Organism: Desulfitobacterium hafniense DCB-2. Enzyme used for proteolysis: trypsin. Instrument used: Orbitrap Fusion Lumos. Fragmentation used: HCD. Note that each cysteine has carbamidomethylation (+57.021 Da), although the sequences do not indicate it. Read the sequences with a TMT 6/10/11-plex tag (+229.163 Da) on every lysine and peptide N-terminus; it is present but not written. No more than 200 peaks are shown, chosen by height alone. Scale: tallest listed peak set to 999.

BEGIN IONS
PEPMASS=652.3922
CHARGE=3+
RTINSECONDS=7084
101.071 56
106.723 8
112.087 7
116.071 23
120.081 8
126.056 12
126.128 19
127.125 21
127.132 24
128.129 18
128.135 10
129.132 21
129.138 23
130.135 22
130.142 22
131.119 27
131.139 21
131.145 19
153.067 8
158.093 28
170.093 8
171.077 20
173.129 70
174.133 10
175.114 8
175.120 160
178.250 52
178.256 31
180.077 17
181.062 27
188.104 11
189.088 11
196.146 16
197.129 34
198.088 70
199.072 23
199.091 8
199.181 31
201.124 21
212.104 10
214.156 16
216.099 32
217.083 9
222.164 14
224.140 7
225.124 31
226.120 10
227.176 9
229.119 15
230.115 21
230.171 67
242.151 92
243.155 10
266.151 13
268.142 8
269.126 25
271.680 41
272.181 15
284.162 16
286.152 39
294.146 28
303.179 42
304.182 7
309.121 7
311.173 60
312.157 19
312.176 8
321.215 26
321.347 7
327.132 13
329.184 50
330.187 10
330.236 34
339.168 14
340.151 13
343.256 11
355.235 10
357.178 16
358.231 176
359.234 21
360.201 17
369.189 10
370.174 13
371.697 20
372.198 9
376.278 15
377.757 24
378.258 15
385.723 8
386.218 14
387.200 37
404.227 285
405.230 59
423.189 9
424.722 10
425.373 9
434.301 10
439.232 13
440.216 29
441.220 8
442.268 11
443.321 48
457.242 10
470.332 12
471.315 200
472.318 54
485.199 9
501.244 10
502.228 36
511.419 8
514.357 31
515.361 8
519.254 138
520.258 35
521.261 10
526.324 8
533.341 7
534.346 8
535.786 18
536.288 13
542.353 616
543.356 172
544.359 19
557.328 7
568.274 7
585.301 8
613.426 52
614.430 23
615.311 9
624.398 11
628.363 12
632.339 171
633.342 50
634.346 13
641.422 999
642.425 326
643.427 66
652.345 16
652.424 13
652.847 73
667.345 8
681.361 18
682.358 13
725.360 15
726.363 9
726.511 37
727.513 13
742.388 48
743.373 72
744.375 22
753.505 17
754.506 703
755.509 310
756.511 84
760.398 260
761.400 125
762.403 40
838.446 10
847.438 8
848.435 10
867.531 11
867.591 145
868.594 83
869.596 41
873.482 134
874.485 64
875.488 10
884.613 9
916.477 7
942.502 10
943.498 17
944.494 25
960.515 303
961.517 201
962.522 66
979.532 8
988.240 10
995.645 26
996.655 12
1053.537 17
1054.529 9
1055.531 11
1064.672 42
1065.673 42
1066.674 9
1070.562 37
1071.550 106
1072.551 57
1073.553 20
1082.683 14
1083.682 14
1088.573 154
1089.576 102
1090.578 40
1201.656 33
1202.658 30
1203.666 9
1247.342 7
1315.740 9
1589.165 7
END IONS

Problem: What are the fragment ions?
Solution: 175.120 y1 +R; 303.179 y2 +Q; 404.227 y3 +T; 519.254 y4 +D; 632.339 y5 +L; 760.398 y6 +Q; 873.482 y7 +I; 960.515 y8 +S; 1088.573 y9 +Q; 1201.656 y10 +I; 358.231 b1 +Q; 471.315 b2 +I; 542.353 b3 +A; 641.422 b4 +V; 754.506 b5 +L; 867.591 b6 +I; 995.645 b7 +Q; 1082.683 b8 +S; 158.093 y1-NH3; 286.152 y2-NH3; 386.218 y3-H2O; 387.200 y3-NH3; 501.244 y4-H2O; 502.228 y4-NH3; 615.311 y5-NH3; 742.388 y6-H2O; 743.373 y6-NH3; 371.697 y6-H2O^2; 942.502 y8-H2O; 1070.562 y9-H2O; 1071.550 y9-NH3; 535.786 y9-H2O^2; 624.398 b4-NH3; 1064.672 b8-H2O; 330.236 a1; 443.321 a2; 514.357 a3; 613.426 a4; 726.511 a5; 173.129 internal SI-CO; 188.104 internal QS-CO; 189.088 internal DT-CO; 198.088 internal QS-H2O; 199.072 internal DT-H2O; 199.181 internal LI-CO; 201.124 internal SI; 212.104 internal TQ-H2O; 214.156 internal IQ-CO; 216.099 internal QS; 217.083 internal DT; 227.176 internal LI; 229.119 internal LD; 230.115 internal TQ; 242.151 internal IQ; 311.173 internal IQS-H2O; 329.184 internal IQS; 355.235 internal LIQ; 357.178 internal QLD; 442.268 internal LIQS; 457.242 internal QSIQ; 101.071 Q immonium; 112.087 R-NH3 immonium; 230.171 tag ion; 126.128 reporter ion; 127.125 reporter ion; 127.132 reporter ion; 128.129 reporter ion; 128.135 reporter ion; 129.132 reporter ion; 129.138 reporter ion; 130.135 reporter ion; 130.142 reporter ion; 131.139 reporter ion; 131.145 reporter ion; 174.133 internal SI-CO isotope; 199.091 internal QS-H2O isotope; 243.155 internal IQ isotope; 304.182 y2 isotope; 312.176 internal IQS-H2O isotope; 330.187 internal IQS isotope; 359.234 b1 isotope; 372.198 y6-H2O^2 isotope; 405.230 y3 isotope; 472.318 b2 isotope; 515.361 a3 isotope; 520.258 y4 isotope; 521.261 y4 2nd isotope; 536.288 y9-H2O^2 isotope; 543.356 b3 isotope; 544.359 b3 2nd isotope; 614.430 a4 isotope; 633.342 y5 isotope; 634.346 y5 2nd isotope; 642.425 b4 isotope; 643.427 b4 2nd isotope; 727.513 a5 isotope; 744.375 y6-NH3 isotope; 755.509 b5 isotope; 756.511 b5 2nd isotope; 761.400 y6 isotope; 762.403 y6 2nd isotope; 868.594 b6 isotope; 869.596 b6 2nd isotope; 874.485 y7 isotope; 875.488 y7 2nd isotope; 961.517 y8 isotope; 962.522 y8 2nd isotope; 996.655 b7 isotope; 1065.673 b8-H2O isotope; 1066.674 b8-H2O 2nd isotope; 1072.551 y9-NH3 isotope; 1073.553 y9-NH3 2nd isotope; 1083.682 b8 isotope; 1089.576 y9 isotope; 1090.578 y9 2nd isotope; 1202.658 y10 isotope; 1203.666 y10 2nd isotope

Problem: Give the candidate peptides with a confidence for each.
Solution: QIAVLIQSIQLDTQR
Match probability: 99%
Other contenders: n/a